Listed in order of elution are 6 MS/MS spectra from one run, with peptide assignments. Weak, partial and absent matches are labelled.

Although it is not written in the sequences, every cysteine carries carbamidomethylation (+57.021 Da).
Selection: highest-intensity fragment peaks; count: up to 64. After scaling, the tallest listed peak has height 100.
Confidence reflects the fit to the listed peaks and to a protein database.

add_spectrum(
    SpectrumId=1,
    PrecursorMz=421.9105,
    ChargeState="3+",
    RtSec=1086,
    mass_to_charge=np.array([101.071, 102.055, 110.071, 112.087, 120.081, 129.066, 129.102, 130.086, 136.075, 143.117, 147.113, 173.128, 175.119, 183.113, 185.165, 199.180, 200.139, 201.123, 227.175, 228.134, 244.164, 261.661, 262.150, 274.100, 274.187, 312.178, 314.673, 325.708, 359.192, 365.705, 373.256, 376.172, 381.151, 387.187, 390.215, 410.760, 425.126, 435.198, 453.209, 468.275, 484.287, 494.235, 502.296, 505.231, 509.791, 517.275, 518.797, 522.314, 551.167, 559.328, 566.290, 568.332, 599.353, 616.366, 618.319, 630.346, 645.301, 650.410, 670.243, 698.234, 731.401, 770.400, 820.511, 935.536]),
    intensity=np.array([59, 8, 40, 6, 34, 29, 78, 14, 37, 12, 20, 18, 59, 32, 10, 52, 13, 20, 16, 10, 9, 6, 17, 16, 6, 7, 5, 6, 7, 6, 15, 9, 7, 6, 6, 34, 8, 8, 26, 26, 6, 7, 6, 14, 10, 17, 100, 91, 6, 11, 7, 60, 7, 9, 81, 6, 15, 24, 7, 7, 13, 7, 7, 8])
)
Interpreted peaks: 175.119 [y1]; 312.178 [y2]; 522.314 [y4]; 261.661 [y4²⁺]; 650.410 [y5]; 325.708 [y5²⁺]; 820.511 [y7]; 410.760 [y7²⁺]; 935.536 [y8]; 468.275 [y8²⁺]; 518.797 [y9²⁺]; 568.332 [y10²⁺]; 129.066 [b2]; 228.134 [b3]; 509.791 [y9-H2O²⁺]; 559.328 [y10-H2O²⁺]; 101.071 [a2]; 200.139 [a3]; 173.128 [int. VT-CO]; 183.113 [int. VT-H2O]; 201.123 [int. VT]; 387.187 [int. AVTN[+0.9840]]; 110.071 [imm H]; 112.087 [imm R-NH3]
Peptide call: GAVTN[+0.9840]GLKPIHR
Conf.: very high, 99%
Alternatives: none close
Precursor mass error: +0.1 ppm
Residues whose order the peaks leave open: G1-A2, G6-L7, P9-I10

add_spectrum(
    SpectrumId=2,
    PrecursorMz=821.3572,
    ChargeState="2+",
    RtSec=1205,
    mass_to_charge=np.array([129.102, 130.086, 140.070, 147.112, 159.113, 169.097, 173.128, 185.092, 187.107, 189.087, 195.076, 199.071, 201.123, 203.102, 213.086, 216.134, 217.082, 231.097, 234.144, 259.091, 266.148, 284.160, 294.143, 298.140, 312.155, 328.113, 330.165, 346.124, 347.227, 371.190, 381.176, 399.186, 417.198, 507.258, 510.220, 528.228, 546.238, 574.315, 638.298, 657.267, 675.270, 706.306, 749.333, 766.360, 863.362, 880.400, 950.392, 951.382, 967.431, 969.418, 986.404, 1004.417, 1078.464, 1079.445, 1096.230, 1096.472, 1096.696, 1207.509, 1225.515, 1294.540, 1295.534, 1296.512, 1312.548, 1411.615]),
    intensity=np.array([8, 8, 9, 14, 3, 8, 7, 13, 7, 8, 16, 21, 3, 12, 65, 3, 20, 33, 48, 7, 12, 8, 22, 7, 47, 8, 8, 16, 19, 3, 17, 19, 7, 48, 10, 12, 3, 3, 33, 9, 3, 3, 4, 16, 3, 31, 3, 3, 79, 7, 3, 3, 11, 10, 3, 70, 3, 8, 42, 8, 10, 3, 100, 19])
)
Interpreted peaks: no ion series assigned
Peptide call: no confident match

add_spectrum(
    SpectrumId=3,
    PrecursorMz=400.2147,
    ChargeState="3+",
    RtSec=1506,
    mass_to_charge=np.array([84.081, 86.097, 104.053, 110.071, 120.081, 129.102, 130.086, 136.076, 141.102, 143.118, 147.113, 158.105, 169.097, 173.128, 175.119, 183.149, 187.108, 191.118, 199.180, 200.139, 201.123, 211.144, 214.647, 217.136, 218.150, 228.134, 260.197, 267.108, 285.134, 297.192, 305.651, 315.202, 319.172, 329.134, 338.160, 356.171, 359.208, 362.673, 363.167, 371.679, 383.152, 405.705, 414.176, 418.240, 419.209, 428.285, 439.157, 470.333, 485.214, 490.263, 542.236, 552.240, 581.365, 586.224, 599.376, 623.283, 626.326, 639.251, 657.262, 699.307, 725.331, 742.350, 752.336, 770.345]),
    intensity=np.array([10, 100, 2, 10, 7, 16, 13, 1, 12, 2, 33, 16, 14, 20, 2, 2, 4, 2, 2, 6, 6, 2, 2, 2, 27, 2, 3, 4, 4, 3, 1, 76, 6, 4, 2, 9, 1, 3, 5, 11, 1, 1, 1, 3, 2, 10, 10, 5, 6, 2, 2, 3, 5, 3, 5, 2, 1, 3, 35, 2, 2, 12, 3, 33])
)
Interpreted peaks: 147.113 [y1]; 218.150 [y2]; 315.202 [y3]; 158.105 [y3²⁺]; 428.285 [y4]; 214.647 [y4²⁺]; 490.263 [y9²⁺]; 356.171 [b3]; 485.214 [b4]; 542.236 [b5]; 657.262 [b6]; 329.134 [b6²⁺]; 770.345 [b7]; 129.102 [y1-H2O]; 130.086 [y1-NH3]; 200.139 [y2-H2O]; 201.123 [y2-NH3]; 297.192 [y3-H2O]; 338.160 [b3-H2O]; 639.251 [b6-H2O]; 752.336 [b7-H2O]; 191.118 [a2]; 742.350 [a7]; 141.102 [int. PA-CO]; 169.097 [int. PA]; 183.149 [int. LP-CO]; 211.144 [int. LP]; 267.108 [int. HE]; 285.134 [int. FH]; 414.176 [int. FHE]; 439.157 [int. HEGD]; 84.081 [imm K-NH3]; 86.097 [imm L/I]; 110.071 [imm H]; 120.081 [imm F]
Peptide call: AFHEGDLLPAK picked at isotope +1
Conf.: very high, 99%
Alternatives: none close
Residues whose order the peaks leave open: A1-F2

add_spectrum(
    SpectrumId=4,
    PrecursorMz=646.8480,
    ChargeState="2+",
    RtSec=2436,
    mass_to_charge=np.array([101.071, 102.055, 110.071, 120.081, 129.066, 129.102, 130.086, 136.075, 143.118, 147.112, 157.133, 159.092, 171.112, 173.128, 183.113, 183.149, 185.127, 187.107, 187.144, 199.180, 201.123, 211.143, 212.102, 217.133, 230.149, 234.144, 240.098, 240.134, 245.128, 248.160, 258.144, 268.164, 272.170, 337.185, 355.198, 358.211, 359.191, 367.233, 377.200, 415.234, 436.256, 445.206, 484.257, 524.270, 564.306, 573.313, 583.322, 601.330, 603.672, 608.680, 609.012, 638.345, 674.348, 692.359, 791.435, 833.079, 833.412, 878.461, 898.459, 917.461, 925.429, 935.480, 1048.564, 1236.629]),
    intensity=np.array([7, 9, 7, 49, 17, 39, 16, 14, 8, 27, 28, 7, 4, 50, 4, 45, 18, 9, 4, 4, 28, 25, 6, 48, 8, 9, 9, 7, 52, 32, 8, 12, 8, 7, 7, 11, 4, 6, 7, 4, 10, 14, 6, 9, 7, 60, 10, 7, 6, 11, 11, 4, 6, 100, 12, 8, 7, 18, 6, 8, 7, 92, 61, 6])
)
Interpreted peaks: 147.112 [y1]; 234.144 [y2]; 377.200 [y3]; 524.270 [y4]; 692.359 [y6]; 791.435 [y7]; 878.461 [y8]; 935.480 [y9]; 1048.564 [y10]; 573.313 [y11²⁺]; 245.128 [b2]; 358.211 [b3]; 415.234 [b4]; 601.330 [b6]; 129.102 [y1-H2O]; 130.086 [y1-NH3]; 359.191 [y3-H2O]; 674.348 [y6-H2O]; 917.461 [y9-H2O]; 564.306 [y11-H2O²⁺]; 484.257 [b5-H2O]; 583.322 [b6-H2O]; 217.133 [a2]; 143.118 [int. LG-CO]; 171.112 [int. LG]; 183.149 [int. PL-CO]; 187.107 [int. SV]; 211.143 [int. PL]; 240.134 [int. LGS-H2O]; 258.144 [int. LGS]; 268.164 [int. PLG]; 355.198 [int. PLGS]; 120.081 [imm F]
Peptide call: FPLGSVPAFE[+14.0157]SK
Conf.: low, 50%
Alternatives: none close

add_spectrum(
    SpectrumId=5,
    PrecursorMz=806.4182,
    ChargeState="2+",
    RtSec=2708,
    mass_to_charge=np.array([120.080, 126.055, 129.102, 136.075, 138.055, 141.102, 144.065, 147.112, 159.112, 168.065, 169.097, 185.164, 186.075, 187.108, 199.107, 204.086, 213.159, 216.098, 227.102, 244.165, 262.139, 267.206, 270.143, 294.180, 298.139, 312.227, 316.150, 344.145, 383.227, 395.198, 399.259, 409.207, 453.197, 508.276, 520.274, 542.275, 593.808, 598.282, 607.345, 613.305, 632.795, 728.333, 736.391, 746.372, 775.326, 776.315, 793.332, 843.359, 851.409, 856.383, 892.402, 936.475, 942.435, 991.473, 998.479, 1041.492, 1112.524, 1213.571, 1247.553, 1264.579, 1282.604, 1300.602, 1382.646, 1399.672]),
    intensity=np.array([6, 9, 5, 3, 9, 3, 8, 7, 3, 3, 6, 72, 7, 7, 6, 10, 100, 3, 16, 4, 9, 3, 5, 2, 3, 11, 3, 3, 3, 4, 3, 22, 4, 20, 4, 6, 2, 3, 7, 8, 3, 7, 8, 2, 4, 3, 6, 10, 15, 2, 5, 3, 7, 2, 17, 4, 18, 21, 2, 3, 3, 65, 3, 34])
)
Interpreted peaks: no ion series assigned
Peptide call: no confident match

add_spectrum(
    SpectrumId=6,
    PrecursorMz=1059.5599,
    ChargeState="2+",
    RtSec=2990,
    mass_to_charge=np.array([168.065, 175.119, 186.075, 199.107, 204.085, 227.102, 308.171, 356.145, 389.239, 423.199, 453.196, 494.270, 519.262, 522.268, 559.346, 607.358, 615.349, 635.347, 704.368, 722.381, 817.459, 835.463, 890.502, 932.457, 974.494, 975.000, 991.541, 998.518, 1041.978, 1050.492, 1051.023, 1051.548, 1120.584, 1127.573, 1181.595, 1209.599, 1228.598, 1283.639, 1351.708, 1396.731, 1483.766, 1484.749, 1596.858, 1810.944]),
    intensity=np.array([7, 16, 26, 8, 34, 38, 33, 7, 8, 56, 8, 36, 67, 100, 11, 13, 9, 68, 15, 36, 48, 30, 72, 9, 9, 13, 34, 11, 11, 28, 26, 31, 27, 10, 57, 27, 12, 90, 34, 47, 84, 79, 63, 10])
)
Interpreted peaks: no ion series assigned
Peptide call: unknown

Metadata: Digest: trypsin. Instrument: Q Exactive Plus.